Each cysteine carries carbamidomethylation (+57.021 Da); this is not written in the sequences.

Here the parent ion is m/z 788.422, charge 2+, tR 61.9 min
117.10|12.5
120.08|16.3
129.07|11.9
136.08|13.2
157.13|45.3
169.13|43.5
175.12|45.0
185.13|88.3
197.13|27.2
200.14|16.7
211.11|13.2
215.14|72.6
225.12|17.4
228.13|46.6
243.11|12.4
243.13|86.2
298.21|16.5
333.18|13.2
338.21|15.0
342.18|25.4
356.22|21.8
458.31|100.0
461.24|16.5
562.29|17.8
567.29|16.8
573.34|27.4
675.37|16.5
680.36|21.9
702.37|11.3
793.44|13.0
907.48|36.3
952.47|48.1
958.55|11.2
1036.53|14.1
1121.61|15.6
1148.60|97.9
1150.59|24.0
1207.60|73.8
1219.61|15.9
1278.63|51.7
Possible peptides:
#1 IALAGNENLNMFIR: near certain
Calculated mass: 1574.8239 Da
Share of listed intensity explained: 34%
Bond coverage: 8 of 13
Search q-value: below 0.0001
Protein: Protein translocase subunit SecA (secA, A0AA87NRB2)
Residues: 763-776
Order not fixed by the main ion series: I1-A2, G5-N6, N10-I13
Matched peaks: [(175.12, "y1"), (680.36, "y5"), (793.44, "y6"), (907.48, "y7"), (1036.53, "y8"), (1207.60, "y10"), (1278.63, "y11"), (185.13, "b2"), (298.21, "b3"), (157.13, "a2"), (243.11, "int. AGN"), (120.08, "immonium F")]
Likely interfering peptide: VQNIYAVILTGAGEK/2 at m/z 788.44, with b2 228.13, y3 333.18, b3 342.18, y5 461.24, y6 562.29, y7 675.37

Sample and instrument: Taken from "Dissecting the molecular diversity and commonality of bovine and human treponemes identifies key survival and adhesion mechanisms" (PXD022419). Sample details: material: cell pellet. Protease: trypsin. Source instrument: Q Exactive.